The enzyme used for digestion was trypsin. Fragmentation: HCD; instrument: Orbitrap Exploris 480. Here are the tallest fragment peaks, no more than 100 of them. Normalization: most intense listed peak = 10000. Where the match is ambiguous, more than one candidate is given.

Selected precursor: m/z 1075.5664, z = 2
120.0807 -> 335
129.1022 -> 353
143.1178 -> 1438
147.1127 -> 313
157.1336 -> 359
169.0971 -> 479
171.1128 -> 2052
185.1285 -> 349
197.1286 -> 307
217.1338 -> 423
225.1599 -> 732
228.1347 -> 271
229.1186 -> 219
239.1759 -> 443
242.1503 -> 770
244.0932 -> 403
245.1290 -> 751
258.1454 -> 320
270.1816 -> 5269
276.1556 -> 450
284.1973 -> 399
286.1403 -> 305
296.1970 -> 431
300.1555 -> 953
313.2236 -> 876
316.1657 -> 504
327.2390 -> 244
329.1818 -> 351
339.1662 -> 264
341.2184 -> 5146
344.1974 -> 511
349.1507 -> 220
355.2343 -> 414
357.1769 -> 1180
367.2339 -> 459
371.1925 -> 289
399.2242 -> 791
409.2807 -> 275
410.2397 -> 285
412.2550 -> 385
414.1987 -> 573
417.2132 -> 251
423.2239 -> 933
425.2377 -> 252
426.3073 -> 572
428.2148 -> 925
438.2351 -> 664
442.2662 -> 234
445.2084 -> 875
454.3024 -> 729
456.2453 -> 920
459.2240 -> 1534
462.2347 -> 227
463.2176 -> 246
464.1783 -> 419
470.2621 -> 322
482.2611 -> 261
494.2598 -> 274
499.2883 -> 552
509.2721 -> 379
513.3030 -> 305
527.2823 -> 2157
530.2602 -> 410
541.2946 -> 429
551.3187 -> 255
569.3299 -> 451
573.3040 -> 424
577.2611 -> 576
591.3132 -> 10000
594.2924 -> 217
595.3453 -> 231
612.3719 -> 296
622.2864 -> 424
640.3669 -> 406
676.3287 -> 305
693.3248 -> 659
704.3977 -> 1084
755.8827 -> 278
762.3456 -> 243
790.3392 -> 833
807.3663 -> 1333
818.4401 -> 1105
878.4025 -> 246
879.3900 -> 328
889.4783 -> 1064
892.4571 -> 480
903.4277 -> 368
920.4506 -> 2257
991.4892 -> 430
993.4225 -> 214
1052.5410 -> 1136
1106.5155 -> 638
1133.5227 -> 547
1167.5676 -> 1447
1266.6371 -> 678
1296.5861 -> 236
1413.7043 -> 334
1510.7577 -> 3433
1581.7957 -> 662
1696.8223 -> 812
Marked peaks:
  591.3132 y5
  270.1816 b3
  341.2184 b4
  1510.7577 y13
  171.1128 b2
  459.2240 PFVD internal
  1167.5676 y10
  143.1178 a2
  1052.5410 y9
  818.4401 y7
  704.3977 y6
  889.4783 y8
  300.1555 AID internal
  423.2239 y3
  313.2236 a4
  445.2084 PAFE internal
  1696.8223 y15
  399.2242 VAID internal
  245.1290 PF internal
  454.3024 b5
  1266.6371 y11
  1581.7957 y14
  693.3248 PFVDYA internal
  426.3073 a5
  344.1974 PFV internal
  316.1657 APF internal
  169.0971 AP internal
  569.3299 b6
  276.1556 y2
  573.3040 y5-H2O
  622.2864 PFVDY internal
  217.1338 PF-CO internal
  464.1783 DYAN internal
  640.3669 b7
  284.1973 IVA internal
  157.1336 AI-CO internal
  129.1022 y1-H2O
  185.1285 AI internal
  120.0807 immonium F
  1413.7043 y12
  258.1454 y2-H2O
  147.1127 y1
  612.3719 a7
  371.1925 AIDA internal
  755.8827 y13(2+)
  494.2598 y4
  228.1347 NI internal
  551.3187 b6-H2O
  462.2347 YANI internal
  349.1507 YAN internal
  229.1186 ID internal
Putative peptide: GIVAIDAPFVDYANIPAFEK
Match confidence: high, 99%
PTMs: none; Molecular formula: C102H152N22O29; Theoretical neutral mass: 2149.1096 Da; Measured neutral mass: 2149.118 Da; Residues the ladder does not order: G1-I2